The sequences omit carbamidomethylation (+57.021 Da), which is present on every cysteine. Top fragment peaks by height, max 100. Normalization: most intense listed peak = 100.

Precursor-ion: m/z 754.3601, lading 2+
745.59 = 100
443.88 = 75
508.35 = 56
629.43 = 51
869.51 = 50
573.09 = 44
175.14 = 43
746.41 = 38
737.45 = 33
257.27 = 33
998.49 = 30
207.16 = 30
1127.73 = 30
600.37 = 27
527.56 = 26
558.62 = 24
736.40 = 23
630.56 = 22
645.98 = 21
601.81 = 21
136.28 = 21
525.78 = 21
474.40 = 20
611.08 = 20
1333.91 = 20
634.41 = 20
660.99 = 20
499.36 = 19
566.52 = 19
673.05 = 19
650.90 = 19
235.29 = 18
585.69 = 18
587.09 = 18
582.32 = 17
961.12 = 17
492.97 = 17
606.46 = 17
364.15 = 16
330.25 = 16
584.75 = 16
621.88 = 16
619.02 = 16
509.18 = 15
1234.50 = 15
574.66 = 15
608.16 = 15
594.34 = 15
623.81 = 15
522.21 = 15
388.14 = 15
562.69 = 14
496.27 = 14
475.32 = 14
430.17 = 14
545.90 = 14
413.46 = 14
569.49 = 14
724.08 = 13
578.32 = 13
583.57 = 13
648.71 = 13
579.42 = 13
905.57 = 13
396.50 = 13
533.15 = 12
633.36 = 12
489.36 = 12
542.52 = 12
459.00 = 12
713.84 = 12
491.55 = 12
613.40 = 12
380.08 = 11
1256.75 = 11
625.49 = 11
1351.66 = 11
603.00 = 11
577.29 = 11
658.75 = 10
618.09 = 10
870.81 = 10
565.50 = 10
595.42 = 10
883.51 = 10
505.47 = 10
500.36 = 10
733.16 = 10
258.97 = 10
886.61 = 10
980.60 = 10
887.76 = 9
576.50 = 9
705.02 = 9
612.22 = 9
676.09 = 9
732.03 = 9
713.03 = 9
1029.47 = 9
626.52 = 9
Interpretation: YAEEEGAEAQRVR
Assignment confidence: 99%
Modified residues: none | Elemental formula: C62H98N20O24 | Mass error: -0.4 ppm | Matched intensity: 32% | Bond coverage: 10 of 12 | Residues the ladder does not order: G6-A7, Q10-R11
Peaks accounted for: y(1) (175.14); a(2) (207.16); b(2) (235.29); y(2)-NH3 (257.27); b(3) (364.15); y(6)^2+ (380.08); y(8)^2+ (443.88); y(9)^2+ (508.35); y(4) (558.62); y(10)^2+ (573.09); a(5) (594.34); y(5) (629.43); y(5) 13C (630.56); y(12)^2+ (673.05); precursor-H2O^2+ (745.59); y(8) (886.61); b(11) (1234.50); b(12) (1333.91)

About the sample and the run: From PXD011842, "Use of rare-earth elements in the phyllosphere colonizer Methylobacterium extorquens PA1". The sample was taken from Methylorubrum extorquens PA1. The sample: strain: PA1; material: bacterial cells. The digesting enzyme was trypsin. MS2 spectra: HCD, acquired on Orbitrap Fusion. Fragment masses are of low resolution, good to about 0.5 m/z.